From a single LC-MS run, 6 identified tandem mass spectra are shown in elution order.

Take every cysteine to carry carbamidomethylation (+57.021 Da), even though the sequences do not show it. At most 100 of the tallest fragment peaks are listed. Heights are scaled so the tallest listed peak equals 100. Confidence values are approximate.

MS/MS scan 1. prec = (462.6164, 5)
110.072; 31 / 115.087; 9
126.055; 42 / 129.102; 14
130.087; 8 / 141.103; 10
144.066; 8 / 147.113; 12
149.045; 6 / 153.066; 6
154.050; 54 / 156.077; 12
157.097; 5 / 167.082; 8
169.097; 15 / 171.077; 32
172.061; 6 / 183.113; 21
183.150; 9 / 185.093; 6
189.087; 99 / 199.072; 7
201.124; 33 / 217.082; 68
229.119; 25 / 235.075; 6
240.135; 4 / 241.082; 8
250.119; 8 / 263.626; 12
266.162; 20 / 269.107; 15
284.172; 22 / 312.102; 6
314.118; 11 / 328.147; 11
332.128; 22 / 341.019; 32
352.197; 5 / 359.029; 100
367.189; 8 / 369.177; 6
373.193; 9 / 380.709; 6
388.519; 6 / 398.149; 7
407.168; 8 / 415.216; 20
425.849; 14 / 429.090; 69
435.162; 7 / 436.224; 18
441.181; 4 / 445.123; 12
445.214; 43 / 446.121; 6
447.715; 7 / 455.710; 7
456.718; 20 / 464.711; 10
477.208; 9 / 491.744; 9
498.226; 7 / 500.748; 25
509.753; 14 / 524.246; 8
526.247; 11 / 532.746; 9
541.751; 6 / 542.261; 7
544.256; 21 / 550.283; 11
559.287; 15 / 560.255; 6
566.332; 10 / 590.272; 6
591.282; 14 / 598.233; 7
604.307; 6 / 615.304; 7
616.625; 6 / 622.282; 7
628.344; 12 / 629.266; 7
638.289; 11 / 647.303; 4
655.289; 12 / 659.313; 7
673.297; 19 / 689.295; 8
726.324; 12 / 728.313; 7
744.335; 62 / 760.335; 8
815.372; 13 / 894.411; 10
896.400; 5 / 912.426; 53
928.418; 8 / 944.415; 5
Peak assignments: y1 +K = 147.113, y2 +H = 284.172, y3 +M = 415.216, y4 +E = 544.256, y5 +E = 673.297, y6 +A = 744.335, y7 +A = 815.372, y8 +P = 912.426, y8^2 = 456.718, y11^2 +PSM[+15.9949] = 622.282, y20^5 = 445.214, b2 +SE = 217.082, y1-H2O = 129.102, y1-NH3 = 130.087, y2-H2O = 266.162, y4-H2O = 526.247, y4-H2O^2 = 263.626, y5-H2O = 655.289, y5-H2O^2 = 328.147, y6-H2O = 726.324, y8-H2O = 894.411, y8-H2O^2 = 447.715, b2-H2O = 199.072, a2 = 189.087, internal PAA = 240.135, internal PSM[+15.9949]-H2O = 314.118, internal PSM[+15.9949] = 332.128, internal PAAE = 369.177, internal EMH = 398.149, internal PAAEEM = 629.266, H immonium = 110.072
Suggested sequence: SEVEEGHGKLPSM[+15.9949]PAAEEMHK (prob. 0.99)

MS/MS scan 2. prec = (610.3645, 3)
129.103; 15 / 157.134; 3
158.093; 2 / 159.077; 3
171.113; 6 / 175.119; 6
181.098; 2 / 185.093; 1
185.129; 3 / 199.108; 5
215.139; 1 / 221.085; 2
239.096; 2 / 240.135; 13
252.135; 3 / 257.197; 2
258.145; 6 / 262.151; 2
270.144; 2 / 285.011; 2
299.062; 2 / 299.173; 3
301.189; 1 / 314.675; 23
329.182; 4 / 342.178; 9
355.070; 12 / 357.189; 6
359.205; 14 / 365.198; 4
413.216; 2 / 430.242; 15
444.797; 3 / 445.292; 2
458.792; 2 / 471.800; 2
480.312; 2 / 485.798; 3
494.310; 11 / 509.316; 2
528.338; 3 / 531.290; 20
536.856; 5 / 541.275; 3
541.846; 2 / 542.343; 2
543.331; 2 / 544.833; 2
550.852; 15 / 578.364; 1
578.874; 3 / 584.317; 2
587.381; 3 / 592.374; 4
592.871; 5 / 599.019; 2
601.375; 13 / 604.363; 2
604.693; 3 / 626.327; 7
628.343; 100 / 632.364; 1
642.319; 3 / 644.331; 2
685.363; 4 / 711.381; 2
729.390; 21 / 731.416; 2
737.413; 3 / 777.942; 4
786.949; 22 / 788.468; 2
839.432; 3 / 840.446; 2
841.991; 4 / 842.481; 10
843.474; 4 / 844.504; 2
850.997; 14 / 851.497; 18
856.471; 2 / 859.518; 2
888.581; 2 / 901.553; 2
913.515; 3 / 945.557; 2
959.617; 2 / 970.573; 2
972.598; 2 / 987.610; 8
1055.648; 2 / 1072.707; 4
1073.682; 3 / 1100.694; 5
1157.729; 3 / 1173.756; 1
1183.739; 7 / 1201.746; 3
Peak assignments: y1 +R = 175.119, y2 +S = 262.151, y3 +P = 359.205, y4 +A = 430.242, y5 +T = 531.290, y6 +P = 628.343, y6^2 = 314.675, y7 +T = 729.390, y7^2 = 365.198, y8 +L = 842.481, y9 +A = 913.515, y14^2 = 737.413, y15^2 +V = 786.949, y16^2 +K = 850.997, b2 +KK = 257.197, b2^2 = 129.103, b8^2 = 458.792, b9 +A = 987.610, b9^2 = 494.310, b10 +L = 1100.694, b10^2 = 550.852, b11 +T = 1201.746, b11^2 = 601.375, y1-NH3 = 158.093, y3-NH3 = 342.178, y4-NH3 = 413.216, y7-H2O = 711.381, y15-H2O^2 = 777.942, y16-H2O^2 = 841.991, b9-NH3^2 = 485.798, b10-H2O^2 = 541.846, b10-NH3^2 = 542.343, b11-H2O = 1183.739, b11-H2O^2 = 592.374, a9 = 959.617, a10 = 1072.707, a11 = 1173.756, p-H2O^3 = 604.363, p-NH3^3 = 604.693, internal AL-CO = 157.134, internal AS = 159.077, internal VA = 171.113, internal TP-H2O = 181.098, internal PS = 185.093, internal AL = 185.129, internal TP = 199.108, internal LT = 215.139, internal ASV-H2O = 240.135, internal PTA-H2O = 252.135, internal ASV = 258.145, internal PTA = 270.144, internal ASVA = 329.182, b11-H2O^2 iso1 = 592.871, y16^2 iso1 = 851.497
Suggested sequence: KKVFRASVALTPTAPSR (prob. 0.99)

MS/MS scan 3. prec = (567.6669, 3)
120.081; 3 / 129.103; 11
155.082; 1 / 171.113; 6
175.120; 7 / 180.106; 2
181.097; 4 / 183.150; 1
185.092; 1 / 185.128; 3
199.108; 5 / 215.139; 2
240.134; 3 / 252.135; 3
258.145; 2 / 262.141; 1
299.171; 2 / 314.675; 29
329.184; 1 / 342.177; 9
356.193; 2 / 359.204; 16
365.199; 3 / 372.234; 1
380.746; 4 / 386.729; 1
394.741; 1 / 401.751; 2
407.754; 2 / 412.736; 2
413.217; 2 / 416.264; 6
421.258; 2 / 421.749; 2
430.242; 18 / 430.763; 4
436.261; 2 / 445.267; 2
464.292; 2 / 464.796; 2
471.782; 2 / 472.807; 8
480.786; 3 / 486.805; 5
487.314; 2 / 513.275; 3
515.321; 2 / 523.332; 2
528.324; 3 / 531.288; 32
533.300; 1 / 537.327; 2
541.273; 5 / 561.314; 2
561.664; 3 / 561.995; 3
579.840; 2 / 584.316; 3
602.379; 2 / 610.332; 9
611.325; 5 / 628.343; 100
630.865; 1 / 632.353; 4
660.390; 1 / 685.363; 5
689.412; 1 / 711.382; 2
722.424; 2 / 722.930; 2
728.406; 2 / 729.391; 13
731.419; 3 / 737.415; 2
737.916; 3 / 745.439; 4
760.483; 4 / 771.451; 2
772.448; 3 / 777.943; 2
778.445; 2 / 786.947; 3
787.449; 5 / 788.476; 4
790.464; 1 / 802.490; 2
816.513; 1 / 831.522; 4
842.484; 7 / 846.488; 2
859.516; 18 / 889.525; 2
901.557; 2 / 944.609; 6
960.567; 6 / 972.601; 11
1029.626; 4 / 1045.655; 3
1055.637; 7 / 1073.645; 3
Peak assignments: y1 +R = 175.120, y3 +PS = 359.204, y3^2 = 180.106, y4 +A = 430.242, y5 +T = 531.288, y6 +P = 628.343, y6^2 = 314.675, y7 +T = 729.391, y7^2 = 365.199, y14^2 = 737.415, y15^2 +V = 786.947, b5 = 602.379, b6 +S = 689.412, b7 +V = 788.476, b7^2 = 394.741, b8 +A = 859.516, b9 +L = 972.601, b9^2 = 486.805, b10 +T = 1073.645, b10^2 = 537.327, y3-NH3 = 342.177, y4-NH3 = 413.217, y5-H2O = 513.275, y6-H2O = 610.332, y7-H2O = 711.382, y7-H2O^2 = 356.193, y8-H2O^2 = 412.736, y14-H2O^2 = 728.406, y15-H2O^2 = 777.943, b7-NH3 = 771.451, b8-H2O^2 = 421.258, b8-NH3^2 = 421.749, b10-H2O = 1055.637, b10-H2O^2 = 528.324, a7 = 760.483, a8 = 831.522, a9 = 944.609, a10 = 1045.655, p-H2O^3 = 561.664, p-NH3^3 = 561.995, internal VA = 171.113, internal TP-H2O = 181.097, internal PS = 185.092, internal AL = 185.128, internal TP = 199.108, internal LT = 215.139, internal ASV-H2O = 240.134, internal ASV = 258.145, internal ASVA = 329.184, F immonium = 120.081, y14^2 iso1 = 737.916, y15-H2O^2 iso1 = 778.445, y15^2 iso1 = 787.449
Suggested sequence: KVFRASVALTPTAPSR (prob. 0.99)

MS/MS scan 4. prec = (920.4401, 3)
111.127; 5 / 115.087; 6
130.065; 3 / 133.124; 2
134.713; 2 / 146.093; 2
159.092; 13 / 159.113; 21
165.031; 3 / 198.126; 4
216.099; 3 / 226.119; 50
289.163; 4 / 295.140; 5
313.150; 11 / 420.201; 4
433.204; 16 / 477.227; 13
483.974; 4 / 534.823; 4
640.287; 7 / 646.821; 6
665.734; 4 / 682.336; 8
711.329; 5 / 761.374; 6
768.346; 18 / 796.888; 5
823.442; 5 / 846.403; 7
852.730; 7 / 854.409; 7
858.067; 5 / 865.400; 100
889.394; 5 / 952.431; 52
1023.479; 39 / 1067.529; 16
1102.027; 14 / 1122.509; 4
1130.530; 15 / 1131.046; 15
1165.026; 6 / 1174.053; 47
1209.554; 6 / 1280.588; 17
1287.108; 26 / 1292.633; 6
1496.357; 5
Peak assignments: y3 +GGR = 289.163, y4 +M = 420.201, y5 +G = 477.227, y6 +Y = 640.287, y7 +A = 711.329, y8 +G = 768.346, y9 +P = 865.400, y9^2 = 433.204, y10 +S = 952.431, y11 +A = 1023.479, y12 +W = 1209.554, y13 +A = 1280.588, y21^2 = 1102.027, y22^2 +G = 1130.530, y23^2 +S = 1174.053, y23-H2O^2 = 1165.026, a2 = 159.113, internal PQ-CO = 198.126, internal QS = 216.099, internal PQ = 226.119, internal PQS-H2O = 295.140, internal PQS = 313.150, W immonium = 159.092
Suggested sequence: SVPQSGPTVRPQEDAWASPGAYGMGGR with an M+1 precursor (prob. 0.90)

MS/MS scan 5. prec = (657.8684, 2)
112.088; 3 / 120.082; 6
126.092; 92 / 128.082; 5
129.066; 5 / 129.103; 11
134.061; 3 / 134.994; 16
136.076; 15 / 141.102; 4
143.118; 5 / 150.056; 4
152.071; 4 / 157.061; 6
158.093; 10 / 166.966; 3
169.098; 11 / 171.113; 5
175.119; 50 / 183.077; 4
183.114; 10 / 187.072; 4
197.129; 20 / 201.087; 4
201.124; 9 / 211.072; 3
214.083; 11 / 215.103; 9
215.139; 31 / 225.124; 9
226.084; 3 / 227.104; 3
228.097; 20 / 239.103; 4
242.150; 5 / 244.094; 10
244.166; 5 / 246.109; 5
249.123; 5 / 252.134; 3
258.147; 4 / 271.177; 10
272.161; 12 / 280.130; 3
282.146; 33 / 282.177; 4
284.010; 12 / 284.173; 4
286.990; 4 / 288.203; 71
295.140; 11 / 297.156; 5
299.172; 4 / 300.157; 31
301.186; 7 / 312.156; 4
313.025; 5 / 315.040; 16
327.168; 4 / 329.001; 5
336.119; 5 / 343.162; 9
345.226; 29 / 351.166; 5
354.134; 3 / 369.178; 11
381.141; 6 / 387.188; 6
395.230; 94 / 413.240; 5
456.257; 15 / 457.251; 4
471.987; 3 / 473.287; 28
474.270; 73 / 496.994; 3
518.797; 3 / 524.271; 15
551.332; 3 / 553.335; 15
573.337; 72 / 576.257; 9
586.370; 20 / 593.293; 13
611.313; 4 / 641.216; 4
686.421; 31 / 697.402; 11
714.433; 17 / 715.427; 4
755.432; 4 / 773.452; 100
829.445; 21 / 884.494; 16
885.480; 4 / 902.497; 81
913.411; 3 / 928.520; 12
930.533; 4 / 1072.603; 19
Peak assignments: y1 +R = 175.119, y2 +I = 288.203, y4 +GE = 474.270, y5 +V = 573.337, y6 +I = 686.421, y7 +S = 773.452, y8 +E = 902.497, y9 +K[+42.0106] = 1072.603, b3 +EIK[+42.0106] = 413.240, y1-NH3 = 158.093, y2-NH3 = 271.177, y4-H2O = 456.257, y8-H2O = 884.494, b2-H2O = 225.124, b3-H2O = 395.230, b4-H2O = 524.271, a2 = 215.139, internal SI-H2O = 183.114, internal GE = 187.072, internal SI = 201.124, internal K[+42.0106]E-CO = 272.161, internal K[+42.0106]E-H2O = 282.146, internal K[+42.0106]E = 300.157, internal K[+42.0106]ES-H2O = 369.178, internal K[+42.0106]ES = 387.188, R-NH3 immonium = 112.088, K(ac)-NH3 immonium = 126.092, K(ac) immonium = 143.118
Suggested sequence: EIK[+42.0106]ESIVGEIR (prob. 0.90) / [+42.0106]-EIKESIVGEIR (prob. 0.05)
Same sequence; the site is what is uncertain.

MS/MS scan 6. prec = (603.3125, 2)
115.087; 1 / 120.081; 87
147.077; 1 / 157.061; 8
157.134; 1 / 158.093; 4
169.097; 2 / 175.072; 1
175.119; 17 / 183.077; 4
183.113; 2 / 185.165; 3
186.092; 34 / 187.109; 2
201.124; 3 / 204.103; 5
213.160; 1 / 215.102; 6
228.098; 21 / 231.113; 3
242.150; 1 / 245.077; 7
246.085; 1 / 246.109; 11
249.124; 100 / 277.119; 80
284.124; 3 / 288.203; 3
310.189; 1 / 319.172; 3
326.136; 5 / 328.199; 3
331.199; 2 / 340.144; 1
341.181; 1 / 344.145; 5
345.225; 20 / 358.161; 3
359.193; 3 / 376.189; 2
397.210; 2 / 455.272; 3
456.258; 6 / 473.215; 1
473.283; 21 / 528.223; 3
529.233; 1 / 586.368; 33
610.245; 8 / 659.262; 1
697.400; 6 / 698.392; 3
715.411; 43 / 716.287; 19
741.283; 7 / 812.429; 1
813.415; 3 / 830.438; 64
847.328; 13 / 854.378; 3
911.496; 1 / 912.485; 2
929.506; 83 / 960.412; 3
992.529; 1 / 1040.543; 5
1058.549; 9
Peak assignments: y1 +R = 175.119, y2 +L = 288.203, y3 +G = 345.225, y4 +Q = 473.283, y5 +L = 586.368, y6 +Q[+0.9840] = 715.411, y7 +D = 830.438, y8 +V = 929.506, y9 +E = 1058.549, b2 +FE = 277.119, b3 +V = 376.189, y1-NH3 = 158.093, y3-NH3 = 328.199, y4-H2O = 455.272, y4-NH3 = 456.258, y7-H2O = 812.429, y7-NH3 = 813.415, y8-H2O = 911.496, y8-NH3 = 912.485, y9-H2O = 1040.543, a2 = 249.124, internal VD-CO = 187.109, internal VD = 215.102, internal LQ = 242.150, internal DQ[+0.9840] = 245.077, internal EVD-H2O = 326.136, internal EVD = 344.145, internal DQ[+0.9840]L = 358.161, F immonium = 120.081
Suggested sequence: FEVDQ[+0.9840]LQGLR (prob. 0.99)

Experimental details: Sample from Homo sapiens. Peptides were produced with trypsin as the protease. Dissociation method: HCD.